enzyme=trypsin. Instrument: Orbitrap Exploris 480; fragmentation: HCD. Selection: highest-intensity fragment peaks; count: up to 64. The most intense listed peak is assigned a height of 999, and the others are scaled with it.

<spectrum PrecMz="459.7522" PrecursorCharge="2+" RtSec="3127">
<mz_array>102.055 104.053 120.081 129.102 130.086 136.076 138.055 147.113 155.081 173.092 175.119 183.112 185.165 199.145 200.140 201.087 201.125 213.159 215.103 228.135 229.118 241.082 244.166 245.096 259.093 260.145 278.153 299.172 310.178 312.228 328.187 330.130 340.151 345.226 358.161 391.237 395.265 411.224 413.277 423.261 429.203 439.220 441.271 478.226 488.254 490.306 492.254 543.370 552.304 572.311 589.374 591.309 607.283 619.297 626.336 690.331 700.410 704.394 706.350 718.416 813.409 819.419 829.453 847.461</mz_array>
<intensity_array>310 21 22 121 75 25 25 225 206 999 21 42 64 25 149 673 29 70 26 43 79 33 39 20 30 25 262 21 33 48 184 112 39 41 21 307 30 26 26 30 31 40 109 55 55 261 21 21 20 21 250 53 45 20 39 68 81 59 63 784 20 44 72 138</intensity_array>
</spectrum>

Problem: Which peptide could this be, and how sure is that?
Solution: AEEVVLMK
Chance of being right: 0.99
Not ruled out: n/a

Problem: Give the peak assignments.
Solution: {"102.06": "immonium E", "104.05": "immonium M", "129.10": "y1-H2O", "130.09": "y1-NH3", "147.11": "y1", "173.09": "a2", "185.17": "int. VL-CO", "199.15": "int. VV", "201.09": "b2", "201.13": "int. EV-CO", "213.16": "int. VL", "229.12": "int. EV", "241.08": "int. EE-H2O", "259.09": "int. EE", "260.15": "y2-H2O", "278.15": "y2", "310.18": "int. EVV-H2O", "312.23": "int. VVL", "328.19": "int. EVV", "330.13": "b3", "340.15": "int. EEV-H2O", "358.16": "int. EEV", "391.24": "y3", "441.27": "int. EVVL", "490.31": "y4", "589.37": "y5", "700.41": "y6-H2O", "718.42": "y6", "829.45": "y7-H2O", "847.46": "y7"}
Apparently also in the isolation window: NLAMPM[Oxidation]PK [z=2] - b2 228.14, y2 244.17, b3 299.17, y4 488.25, y5 619.30, y6 690.33